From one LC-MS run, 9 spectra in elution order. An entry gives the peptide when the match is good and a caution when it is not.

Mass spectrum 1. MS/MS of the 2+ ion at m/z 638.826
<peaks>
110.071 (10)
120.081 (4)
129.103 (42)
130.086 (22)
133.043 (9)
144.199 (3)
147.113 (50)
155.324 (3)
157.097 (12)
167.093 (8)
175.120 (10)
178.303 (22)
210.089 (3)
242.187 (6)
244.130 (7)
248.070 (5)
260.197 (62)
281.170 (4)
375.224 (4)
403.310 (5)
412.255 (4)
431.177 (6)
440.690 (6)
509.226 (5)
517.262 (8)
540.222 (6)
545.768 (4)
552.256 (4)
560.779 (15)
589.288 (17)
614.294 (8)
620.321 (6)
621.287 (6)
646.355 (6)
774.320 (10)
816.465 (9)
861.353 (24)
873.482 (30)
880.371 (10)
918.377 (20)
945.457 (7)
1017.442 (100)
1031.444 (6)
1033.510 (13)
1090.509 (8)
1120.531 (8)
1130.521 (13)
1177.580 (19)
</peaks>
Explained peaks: none
Proposed sequence: unidentified

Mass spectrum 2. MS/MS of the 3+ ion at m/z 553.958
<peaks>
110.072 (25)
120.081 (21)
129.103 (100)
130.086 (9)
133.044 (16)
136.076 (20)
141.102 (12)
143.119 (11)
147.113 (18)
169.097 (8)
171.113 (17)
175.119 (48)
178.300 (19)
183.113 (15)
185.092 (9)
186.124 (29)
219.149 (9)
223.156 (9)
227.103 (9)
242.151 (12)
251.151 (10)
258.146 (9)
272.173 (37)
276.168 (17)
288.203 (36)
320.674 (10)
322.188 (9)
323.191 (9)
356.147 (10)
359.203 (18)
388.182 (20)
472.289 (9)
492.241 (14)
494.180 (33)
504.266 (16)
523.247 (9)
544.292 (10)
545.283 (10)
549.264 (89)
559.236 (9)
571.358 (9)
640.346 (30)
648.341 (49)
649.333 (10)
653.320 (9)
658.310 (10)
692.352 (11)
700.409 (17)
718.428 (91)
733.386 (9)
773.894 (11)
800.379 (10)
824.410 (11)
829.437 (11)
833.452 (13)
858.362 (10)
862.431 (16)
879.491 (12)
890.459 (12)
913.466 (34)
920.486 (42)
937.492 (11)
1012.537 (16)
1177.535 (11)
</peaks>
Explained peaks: a2 = 143.119; b2 = 171.113; y1 = 175.119; b3 = 242.151; y2 = 276.168; y3-NH3 = 388.182; y4 = 492.241; y10-NH3(2+) = 523.247; y5 = 549.264; y6 = 648.341; y15(2+) = 773.894; y8 = 890.459; b9 = 913.466; b10 = 1012.537
Proposed sequence: IGAVKEGDE(+14.02)VVGSETR (confidence 0.45); else IGAVK(+14.02)EGDEVVGSETR (confidence 0.25); else IGAVKEGD(+14.02)EVVGSETR (confidence 0.10)
The peaks do not settle the modification site.

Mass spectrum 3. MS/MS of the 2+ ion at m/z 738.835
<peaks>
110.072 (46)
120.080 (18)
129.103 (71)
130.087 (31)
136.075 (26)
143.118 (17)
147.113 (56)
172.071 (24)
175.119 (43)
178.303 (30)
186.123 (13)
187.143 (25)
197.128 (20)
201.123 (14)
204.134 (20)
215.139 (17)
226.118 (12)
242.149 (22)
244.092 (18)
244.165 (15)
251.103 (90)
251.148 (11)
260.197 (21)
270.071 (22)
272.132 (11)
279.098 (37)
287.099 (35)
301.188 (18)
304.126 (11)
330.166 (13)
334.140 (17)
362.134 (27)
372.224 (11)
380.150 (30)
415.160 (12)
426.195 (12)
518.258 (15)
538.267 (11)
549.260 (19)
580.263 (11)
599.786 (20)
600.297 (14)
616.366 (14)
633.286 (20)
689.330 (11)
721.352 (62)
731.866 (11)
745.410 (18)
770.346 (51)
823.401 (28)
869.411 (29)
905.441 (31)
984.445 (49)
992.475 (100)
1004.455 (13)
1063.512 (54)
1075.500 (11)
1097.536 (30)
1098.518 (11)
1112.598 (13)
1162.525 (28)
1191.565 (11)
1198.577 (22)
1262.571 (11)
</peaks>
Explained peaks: immonium H = 110.072; y1-H2O = 129.103; y1-NH3 = 130.087; immonium Y = 136.075; y1 = 147.113; y2-H2O = 186.123; y2 = 204.134; a2 = 251.103; b2 = 279.098; int. TLD = 330.166; b3-H2O = 362.134; b3 = 380.150; y4 = 518.258; y9(2+) = 549.260; y10(2+) = 599.786; y5 = 633.286; y6 = 770.346; y7 = 869.411; y8 = 984.445; y9 = 1097.536; y10 = 1198.577
Proposed sequence: DYTLDVHDE(+57.02)QGK (confidence 0.70)

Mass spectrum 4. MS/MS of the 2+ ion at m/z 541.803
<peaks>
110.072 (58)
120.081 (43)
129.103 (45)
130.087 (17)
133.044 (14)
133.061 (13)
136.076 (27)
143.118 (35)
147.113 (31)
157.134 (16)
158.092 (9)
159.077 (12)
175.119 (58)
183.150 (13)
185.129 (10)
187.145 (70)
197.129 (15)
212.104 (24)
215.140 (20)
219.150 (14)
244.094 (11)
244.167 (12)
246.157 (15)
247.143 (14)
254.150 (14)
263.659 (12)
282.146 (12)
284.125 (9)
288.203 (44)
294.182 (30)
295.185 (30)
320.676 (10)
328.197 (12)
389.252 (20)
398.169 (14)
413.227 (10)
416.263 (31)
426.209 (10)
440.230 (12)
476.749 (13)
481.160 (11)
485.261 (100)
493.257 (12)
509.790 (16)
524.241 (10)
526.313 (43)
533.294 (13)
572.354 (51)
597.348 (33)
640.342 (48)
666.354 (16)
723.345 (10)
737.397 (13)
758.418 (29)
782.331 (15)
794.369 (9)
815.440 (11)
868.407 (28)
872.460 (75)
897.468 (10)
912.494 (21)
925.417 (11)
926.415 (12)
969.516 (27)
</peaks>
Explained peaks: y1-NH3 = 158.092; y1 = 175.119; a2 = 183.150; y2 = 246.157; int. PNE(+57.02) = 398.169; y4 = 416.263; y9-NH3(2+) = 476.749; y9(2+) = 485.261; parent-NH3(2+) = 533.294; y6 = 572.354; y7 = 758.418; y8 = 872.460; y9 = 969.516
Proposed sequence: LPNE(+57.02)GVGLAR (confidence 0.75)

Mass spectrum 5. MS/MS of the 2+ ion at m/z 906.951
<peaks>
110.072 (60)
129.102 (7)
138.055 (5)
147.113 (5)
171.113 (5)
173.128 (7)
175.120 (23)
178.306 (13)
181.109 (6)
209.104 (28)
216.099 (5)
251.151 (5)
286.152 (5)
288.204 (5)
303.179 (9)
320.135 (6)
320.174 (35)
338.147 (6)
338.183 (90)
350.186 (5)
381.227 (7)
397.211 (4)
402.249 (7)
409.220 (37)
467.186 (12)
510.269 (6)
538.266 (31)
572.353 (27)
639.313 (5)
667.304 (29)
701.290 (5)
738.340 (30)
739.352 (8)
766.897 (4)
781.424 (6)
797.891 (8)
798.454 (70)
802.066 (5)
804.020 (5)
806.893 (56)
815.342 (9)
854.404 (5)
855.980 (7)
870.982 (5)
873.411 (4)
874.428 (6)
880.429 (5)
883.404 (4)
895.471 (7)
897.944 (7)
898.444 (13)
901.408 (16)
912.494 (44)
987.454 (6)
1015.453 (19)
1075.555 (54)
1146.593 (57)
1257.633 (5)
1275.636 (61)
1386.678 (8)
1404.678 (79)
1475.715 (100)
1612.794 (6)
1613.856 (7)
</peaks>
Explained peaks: none
Proposed sequence: no confident match

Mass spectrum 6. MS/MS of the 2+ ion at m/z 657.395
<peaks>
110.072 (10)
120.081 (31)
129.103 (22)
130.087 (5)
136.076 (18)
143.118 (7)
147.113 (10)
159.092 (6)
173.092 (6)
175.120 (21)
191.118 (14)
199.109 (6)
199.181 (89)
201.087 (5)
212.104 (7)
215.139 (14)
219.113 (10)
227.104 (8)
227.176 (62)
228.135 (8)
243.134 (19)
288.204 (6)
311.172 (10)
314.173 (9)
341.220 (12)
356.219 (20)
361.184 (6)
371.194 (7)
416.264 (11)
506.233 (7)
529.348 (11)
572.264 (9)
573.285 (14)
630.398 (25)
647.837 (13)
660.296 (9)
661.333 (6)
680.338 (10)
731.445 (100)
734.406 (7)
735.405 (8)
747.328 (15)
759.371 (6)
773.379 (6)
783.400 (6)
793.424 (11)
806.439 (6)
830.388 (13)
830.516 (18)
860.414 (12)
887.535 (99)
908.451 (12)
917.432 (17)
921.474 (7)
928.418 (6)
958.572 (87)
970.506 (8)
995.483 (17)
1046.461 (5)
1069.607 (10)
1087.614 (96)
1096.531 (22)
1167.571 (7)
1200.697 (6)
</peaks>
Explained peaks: none
Proposed sequence: unknown

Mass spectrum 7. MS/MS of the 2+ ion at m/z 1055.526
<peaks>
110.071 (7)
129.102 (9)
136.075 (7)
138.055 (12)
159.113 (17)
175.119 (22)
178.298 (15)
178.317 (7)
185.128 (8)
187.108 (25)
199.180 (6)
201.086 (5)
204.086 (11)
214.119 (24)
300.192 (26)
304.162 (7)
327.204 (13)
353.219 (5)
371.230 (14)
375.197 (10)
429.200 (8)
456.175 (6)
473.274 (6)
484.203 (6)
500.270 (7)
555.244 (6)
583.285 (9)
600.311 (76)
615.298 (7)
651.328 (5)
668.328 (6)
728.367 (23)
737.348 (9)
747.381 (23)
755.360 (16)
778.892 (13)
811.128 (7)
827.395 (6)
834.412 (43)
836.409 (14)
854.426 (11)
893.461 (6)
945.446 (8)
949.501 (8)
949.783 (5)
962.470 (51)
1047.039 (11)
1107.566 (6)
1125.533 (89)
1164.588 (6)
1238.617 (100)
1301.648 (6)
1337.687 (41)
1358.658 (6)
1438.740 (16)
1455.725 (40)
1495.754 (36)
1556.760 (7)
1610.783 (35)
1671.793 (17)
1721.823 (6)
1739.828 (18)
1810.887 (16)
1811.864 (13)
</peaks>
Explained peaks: none
Proposed sequence: no confident match

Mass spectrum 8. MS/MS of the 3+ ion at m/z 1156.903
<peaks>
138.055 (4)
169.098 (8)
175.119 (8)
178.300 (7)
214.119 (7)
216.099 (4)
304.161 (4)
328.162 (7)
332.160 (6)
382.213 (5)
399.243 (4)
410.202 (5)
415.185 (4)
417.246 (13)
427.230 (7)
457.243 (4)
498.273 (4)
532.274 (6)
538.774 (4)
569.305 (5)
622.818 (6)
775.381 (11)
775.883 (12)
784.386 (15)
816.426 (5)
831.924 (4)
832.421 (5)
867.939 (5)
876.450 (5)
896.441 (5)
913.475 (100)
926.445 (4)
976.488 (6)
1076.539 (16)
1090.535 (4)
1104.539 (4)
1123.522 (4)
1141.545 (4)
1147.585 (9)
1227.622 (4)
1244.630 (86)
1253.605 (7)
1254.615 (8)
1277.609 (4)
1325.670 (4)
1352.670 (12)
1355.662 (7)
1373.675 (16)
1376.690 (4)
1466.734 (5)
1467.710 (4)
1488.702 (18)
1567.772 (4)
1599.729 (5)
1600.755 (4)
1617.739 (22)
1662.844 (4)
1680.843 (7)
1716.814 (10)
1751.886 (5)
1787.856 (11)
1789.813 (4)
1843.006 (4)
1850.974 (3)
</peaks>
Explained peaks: none
Proposed sequence: unidentified

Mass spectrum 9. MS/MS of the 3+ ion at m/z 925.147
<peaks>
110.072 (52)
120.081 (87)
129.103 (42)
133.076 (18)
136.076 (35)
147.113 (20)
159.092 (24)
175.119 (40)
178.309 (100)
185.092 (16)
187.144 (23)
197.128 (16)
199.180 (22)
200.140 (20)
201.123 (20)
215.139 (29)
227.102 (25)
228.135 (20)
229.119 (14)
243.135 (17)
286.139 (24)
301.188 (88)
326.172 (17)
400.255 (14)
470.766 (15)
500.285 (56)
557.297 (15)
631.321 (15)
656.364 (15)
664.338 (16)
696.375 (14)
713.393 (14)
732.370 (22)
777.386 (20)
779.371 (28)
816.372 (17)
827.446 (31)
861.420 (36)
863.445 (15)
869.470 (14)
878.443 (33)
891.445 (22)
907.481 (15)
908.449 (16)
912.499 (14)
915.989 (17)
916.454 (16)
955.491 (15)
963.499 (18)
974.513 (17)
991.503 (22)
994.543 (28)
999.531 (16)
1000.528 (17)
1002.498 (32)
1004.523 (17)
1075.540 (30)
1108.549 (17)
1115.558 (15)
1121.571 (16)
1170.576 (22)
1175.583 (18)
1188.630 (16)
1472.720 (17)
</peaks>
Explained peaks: a2 = 129.103; y1 = 147.113; immonium W = 159.092; b3 = 286.139; y3 = 301.188; y4 = 400.255; y6 = 631.321; b7 = 656.364; y7 = 732.370; y8 = 861.420; y9 = 974.513; y10 = 1075.540; y21(2+) = 1115.558; y11 = 1188.630
Proposed sequence: VGEVTGLAWTEVGGDLLTIETAC(+57.02)VPGK as its M+1 isotope (confidence 0.90)
Matched intensity: 24%
Bond coverage: 12 of 26
Residues whose order the peaks leave open: V1-E3, V4-G6, A8-L16, A22-C23, P25-G26

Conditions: Protease used: trypsin. Instrument: Orbitrap Fusion Lumos; fragmentation: HCD.